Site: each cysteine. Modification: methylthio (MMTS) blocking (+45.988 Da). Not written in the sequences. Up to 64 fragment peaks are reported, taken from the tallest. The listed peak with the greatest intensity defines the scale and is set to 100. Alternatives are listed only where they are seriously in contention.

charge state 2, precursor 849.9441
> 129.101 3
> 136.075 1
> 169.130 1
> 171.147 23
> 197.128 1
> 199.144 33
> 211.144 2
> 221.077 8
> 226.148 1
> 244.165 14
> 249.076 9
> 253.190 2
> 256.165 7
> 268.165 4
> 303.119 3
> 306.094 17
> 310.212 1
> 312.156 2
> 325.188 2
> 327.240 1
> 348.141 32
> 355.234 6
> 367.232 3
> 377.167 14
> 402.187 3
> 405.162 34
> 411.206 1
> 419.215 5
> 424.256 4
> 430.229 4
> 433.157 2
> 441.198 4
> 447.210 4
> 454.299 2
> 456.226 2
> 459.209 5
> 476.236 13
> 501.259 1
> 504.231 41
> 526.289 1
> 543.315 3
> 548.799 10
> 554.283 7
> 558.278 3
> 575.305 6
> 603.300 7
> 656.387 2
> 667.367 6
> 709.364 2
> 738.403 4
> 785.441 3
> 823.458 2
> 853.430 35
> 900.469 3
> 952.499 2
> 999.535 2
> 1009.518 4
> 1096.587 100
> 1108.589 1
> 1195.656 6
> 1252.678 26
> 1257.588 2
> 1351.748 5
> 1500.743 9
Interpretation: VVCVGVPVDELLADPK
Probability correct: 99%
Elemental formula: C75H127N17O23S2 | Monoisotopic mass: 1697.8732 Da | Mass error: +0.3 ppm | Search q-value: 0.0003 | From protein: Alanine--tRNA ligase (HPBE_LOCUS6627, A0A3P7Y888) | Position in protein: 700-715 | Protein's organism: Heligmosomoides polygyrus | Measured neutral mass: 1697.874 Da
Peak assignments:
| m/z | ion |
|---|---|
| 129.101 | y1-H2O |
| 171.147 | a2 |
| 197.128 | internal VP |
| 199.144 | b2 |
| 244.165 | y2 |
| 256.165 | internal VGV |
| 306.094 | internal CVG |
| 312.156 | internal PVD |
| 348.141 | b3 |
| 405.162 | internal VCVG |
| 419.215 | a4 |
| 430.229 | y4 |
| 441.198 | internal PVDE |
| 447.210 | b4 |
| 476.236 | a5 |
| 504.231 | b5 |
| 526.289 | y5-NH3 |
| 543.315 | y5 |
| 548.799 | y10++ |
| 554.283 | internal PVDEL |
| 575.305 | a6 |
| 603.300 | b6 |
| 667.367 | y13-H2O++ |
| 785.441 | y7 |
| 900.469 | y8 |
| 999.535 | y9 |
| 1096.587 | y10 |
| 1195.656 | y11 |
| 1252.678 | y12 |
| 1351.748 | y13 |
| 1500.743 | y14 |

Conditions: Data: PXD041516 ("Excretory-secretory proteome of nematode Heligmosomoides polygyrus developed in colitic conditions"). The sample under study is from Heligmosomoides polygyrus bakeri. Experimental condition: material: excretory-secretory products; time: L4 stage (6 days post infection). Protein cleavage by trypsin. Acquisition was done on LTQ Orbitrap Elite.